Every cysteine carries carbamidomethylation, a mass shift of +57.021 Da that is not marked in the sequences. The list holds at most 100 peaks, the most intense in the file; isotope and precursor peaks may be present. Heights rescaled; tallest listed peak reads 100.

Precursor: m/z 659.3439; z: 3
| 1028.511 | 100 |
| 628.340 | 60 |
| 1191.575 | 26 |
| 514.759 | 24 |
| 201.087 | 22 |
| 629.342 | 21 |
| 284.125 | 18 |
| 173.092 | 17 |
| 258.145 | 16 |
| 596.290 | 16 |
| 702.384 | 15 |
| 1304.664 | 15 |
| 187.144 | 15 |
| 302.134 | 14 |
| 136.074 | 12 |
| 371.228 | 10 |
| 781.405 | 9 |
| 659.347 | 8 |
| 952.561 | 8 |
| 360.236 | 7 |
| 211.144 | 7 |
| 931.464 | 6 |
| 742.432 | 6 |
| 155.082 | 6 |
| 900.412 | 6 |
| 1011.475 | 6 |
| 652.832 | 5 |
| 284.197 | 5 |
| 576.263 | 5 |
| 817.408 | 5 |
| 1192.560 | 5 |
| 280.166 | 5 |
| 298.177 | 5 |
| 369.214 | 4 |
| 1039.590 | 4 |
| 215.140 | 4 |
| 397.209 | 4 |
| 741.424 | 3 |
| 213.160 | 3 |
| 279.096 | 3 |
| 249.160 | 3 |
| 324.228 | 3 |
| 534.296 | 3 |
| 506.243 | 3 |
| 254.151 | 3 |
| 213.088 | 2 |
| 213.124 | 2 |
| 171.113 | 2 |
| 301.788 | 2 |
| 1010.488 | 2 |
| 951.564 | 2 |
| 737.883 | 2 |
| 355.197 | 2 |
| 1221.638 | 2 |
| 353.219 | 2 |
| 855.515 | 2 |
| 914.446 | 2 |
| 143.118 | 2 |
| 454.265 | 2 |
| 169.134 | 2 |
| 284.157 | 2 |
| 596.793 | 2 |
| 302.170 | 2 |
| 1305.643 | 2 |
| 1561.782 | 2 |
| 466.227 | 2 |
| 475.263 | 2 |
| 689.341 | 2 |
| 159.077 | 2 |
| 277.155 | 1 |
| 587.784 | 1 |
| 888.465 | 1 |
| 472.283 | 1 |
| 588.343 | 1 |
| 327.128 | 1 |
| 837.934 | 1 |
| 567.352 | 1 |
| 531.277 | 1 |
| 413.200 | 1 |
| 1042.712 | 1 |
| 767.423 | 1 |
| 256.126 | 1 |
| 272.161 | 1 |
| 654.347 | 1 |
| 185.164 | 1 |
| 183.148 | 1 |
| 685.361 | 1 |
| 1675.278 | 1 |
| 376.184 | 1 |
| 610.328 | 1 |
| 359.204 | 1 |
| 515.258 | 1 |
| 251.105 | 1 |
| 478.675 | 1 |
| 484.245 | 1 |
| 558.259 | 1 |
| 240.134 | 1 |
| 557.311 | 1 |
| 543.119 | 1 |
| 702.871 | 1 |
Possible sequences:
#1 AETISAVLYPNDNLDRGK | 99%
Molecular formula: C85H138N24O30
Theoretical neutral mass: 1975.0011 Da
Error: +4.4 ppm
Explained intensity: 67%
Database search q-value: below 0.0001
Source protein: Alpha-1,4 glucan phosphorylase (SMACR_09126, A0A8S8ZGG3)
Protein's organism: Sordaria macrospora
Observed mass: 1975.010 Da
Residues the ladder does not order: A1-E2, A6-V7, R16-K18
Annotation: Y immonium at 136.074; int(AV-CO) at 143.118; int(SA) at 159.077; int(AV) at 171.113; a2 at 173.092; int(VL-CO) at 185.164; int(TI-CO) at 187.144; b2 at 201.087; int(VL) at 213.160; int(TI) at 215.140; int(SAV-H2O) at 240.134; int(LY-CO) at 249.160; int(ISA-H2O) at 254.151; int(SAV) at 258.145; int(ISA) at 272.161; int(LY) at 277.155; b3-H2O at 284.125; int(TIS-H2O) at 284.157; int(AVL) at 284.197; b3 at 302.134; int(TIS) at 302.170; int(PND) at 327.128; y3 at 360.236; int(ISAV) at 371.228; b4-H2O at 397.209; y8++ at 466.227; y4 at 475.263; b5-H2O at 484.245; y9-NH3++ at 506.243; y9++ at 514.759; y9++ 13C at 515.258; y10-NH3++ at 587.784; y5 at 588.343; y10++ at 596.290; y10++ 13C at 596.793; y11++ at 652.832; b7-H2O at 654.347; y6-NH3 at 685.361; y6 at 702.384; y13++ at 737.883; b8-H2O at 767.423; y14++ at 781.405; y7 at 817.408; y15++ at 837.934; y16++ at 888.465; y8-NH3 at 914.446; y8 at 931.464; y9-H2O at 1010.488; y9-NH3 at 1011.475; y9 at 1028.511; y10 at 1191.575; y11 at 1304.664; y14 at 1561.782

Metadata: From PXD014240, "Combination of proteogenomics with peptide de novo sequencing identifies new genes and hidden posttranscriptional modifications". The sample originates from Sordaria macrospora. Experimental condition: strain: R19027 (wild type); genotype: wild type; genome: PRJNA391581; material: mycelium; time: 7 days; medium: BMM liquid medium; method: trypsin digestion, pH 8. Digestion protease: trypsin.